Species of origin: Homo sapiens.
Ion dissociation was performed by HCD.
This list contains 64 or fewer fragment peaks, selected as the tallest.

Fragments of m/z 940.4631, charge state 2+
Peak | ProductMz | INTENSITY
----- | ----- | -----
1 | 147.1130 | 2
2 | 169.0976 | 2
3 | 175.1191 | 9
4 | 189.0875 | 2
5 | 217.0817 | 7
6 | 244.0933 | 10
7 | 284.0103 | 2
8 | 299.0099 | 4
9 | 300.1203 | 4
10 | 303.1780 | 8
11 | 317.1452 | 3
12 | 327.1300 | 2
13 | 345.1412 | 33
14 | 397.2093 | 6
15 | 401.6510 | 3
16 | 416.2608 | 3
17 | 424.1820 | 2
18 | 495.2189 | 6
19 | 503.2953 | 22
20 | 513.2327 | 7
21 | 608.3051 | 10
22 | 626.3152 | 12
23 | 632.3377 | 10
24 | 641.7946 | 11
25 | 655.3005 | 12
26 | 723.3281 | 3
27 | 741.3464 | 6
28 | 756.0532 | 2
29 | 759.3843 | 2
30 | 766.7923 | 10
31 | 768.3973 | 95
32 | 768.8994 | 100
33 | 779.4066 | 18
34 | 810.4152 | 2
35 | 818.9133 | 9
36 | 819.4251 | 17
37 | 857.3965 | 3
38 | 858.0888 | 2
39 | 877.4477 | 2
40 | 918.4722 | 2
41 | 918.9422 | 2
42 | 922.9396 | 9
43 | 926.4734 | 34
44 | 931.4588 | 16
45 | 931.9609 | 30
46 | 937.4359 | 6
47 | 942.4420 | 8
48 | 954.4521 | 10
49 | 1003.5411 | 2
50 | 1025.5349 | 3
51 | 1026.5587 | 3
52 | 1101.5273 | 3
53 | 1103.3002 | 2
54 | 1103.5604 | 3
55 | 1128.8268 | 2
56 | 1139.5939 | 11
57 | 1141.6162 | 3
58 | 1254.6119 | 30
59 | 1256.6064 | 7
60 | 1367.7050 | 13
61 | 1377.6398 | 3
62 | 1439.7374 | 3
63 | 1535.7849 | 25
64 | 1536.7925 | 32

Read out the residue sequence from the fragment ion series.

The uncharged mass of the precursor at m/z 940.4631 (2+) is 1878.912 Da.

Beginning at water plus a proton (19.018), read the y ions from the C-terminus:
y1 175.1191: +156.1013 = R
y2 303.1780: +128.0589 = Q
y3 416.2608: +113.0828 = L/I
y4 503.2953: +87.0345 = S
y5 632.3377: +129.0424 = E
y6 779.4066: +147.0689 = F
y7 926.4734: +147.0668 = F
y8 1025.5349: +99.0615 = V
y9 1139.5939: +114.0590 = N
y10 1254.6119: +115.0180 = D
y11 1367.7050: +113.0931 = L/I
y13 1535.7849: +168.0799 = a gap that may be A + P (this step gives no order)
Last y -> MH+ (whole peptide): 344.13 = a gap, not read here

b ladder, starting at 1.007 for a proton, read from the N-terminus:
b? 244.0933: +243.0860 = a gap that may be D + Q, or E + N, or G + W (this step gives no order)
b? 345.1412: +101.0479 = T
b? 513.2327: +168.0915 = a gap that may be A + P (this step gives no order)
b? 626.3152: +113.0825 = L/I
b? 741.3464: +115.0312 = D
b? 954.4521: +213.1057 = a gap that may be G + R, or N + V (this step gives no order)
b? 1101.5273: +147.0752 = F
b? 1377.6398: +276.1125 = a gap that may be E + F (this step gives no order)

The steps fix <243.0860>T<168.0915>LDNVFFESLQR, where a mass stands for residues that they leave open. I and L are not distinguished.

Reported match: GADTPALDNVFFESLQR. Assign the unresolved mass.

The gap of 243.0860 is GAD, calculated 243.086.
The gap of 168.0915 is PA, calculated 168.090.
The whole peptide comes to 1878.911 Da, against 1878.912 measured.

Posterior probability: 0.99
Fragment annotation:
internal PA 169.0976
y1 175.1191
internal DT-CO 189.0875
internal DT 217.0817
b3 244.0933
y2 303.1780
a4 317.1452
b4-H2O 327.1300
b4 345.1412
internal PALD 397.2093
y3 416.2608
b5-H2O 424.1820
b6-H2O 495.2189
y4 503.2953
b6 513.2327
b7-H2O 608.3051
b7 626.3152
y5 632.3377
b8-H2O 723.3281
b8 741.3464
y13-H2O++ 759.3843
y13++ 768.3973
y13++ isotope 768.8994
y6 779.4066
y14-NH3++ 810.4152
y14++ 818.9133
y7 926.4734
precursor-H2O++ 931.4588
precursor-NH3++ 931.9609
b10-NH3 937.4359
b10 954.4521
y8 1025.5349
b11 1101.5273
y9 1139.5939
y10 1254.6119
y11 1367.7050
b13 1377.6398
y13 1535.7849
y13 isotope 1536.7925